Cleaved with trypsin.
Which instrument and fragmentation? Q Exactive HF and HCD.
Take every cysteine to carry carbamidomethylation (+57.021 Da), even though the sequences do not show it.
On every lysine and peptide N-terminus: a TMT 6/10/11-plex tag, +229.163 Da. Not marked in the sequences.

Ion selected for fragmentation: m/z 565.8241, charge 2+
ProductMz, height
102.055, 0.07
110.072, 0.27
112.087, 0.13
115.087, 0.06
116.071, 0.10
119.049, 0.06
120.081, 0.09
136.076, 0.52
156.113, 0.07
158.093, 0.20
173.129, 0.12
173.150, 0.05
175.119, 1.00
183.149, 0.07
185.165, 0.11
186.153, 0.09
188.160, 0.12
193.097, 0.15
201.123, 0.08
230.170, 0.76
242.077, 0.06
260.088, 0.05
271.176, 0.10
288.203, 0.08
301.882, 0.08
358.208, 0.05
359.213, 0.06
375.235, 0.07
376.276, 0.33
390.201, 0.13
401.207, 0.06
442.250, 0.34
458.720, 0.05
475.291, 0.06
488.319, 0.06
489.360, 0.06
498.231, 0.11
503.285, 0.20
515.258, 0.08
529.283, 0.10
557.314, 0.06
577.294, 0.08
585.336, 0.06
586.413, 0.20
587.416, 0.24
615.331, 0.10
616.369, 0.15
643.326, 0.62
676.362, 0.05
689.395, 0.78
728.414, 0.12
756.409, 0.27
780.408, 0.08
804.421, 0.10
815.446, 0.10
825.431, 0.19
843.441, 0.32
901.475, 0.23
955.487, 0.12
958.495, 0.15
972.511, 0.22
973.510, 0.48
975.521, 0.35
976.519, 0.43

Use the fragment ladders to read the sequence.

The precursor appears at m/z 565.8241 with charge 2+; its neutral mass is 1129.634 Da.

The y-ion series, read from the C-terminus, with a start of 19.018 (water plus a proton):
y1 175.119: +156.101 = R
y2 288.203: +113.084 = L/I
y3 375.235: +87.032 = S
y4 488.319: +113.084 = L/I
y6 689.395: +201.076 = tentatively N + S, order unknown
y7 804.421: +115.026 = D
How far from the last y ion to MH+? 326.22 = P with the terminal +229.16

Take a proton (1.007) as the start and read the b series from the N-terminus:
b2 442.250: +441.243 = tentatively D + P, after taking off the terminal +229.16, order unknown
b3 529.283: +87.033 = S
b4 643.326: +114.043 = N
b5 756.409: +113.083 = L/I
b6 843.441: +87.032 = S
Gap between the last b ion and the whole peptide (MH+, less water): 269.19 = tentatively L/I + R, order unknown

The matched peptide is PDSNLSIR, calculated mass 1129.629 Da. The mass differences alone cannot distinguish L from I.

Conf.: confident, 99%
Assigned peaks: R-NH3 immonium at 112.09, y1-NH3 at 158.09, y1 at 175.12, intact tag at 230.17, y2-NH3 at 271.18, y2 at 288.20, y3-NH3 at 358.21, y3 at 375.24, b2 at 442.25, y4 at 488.32, b3 at 529.28, p-NH3^2 at 557.31, y5-NH3 at 585.34, a4 at 615.33, b4 at 643.33, y6 at 689.40, a5 at 728.41, b5 at 756.41, y7 at 804.42, a6 at 815.45, b6-H2O at 825.43, b6 at 843.44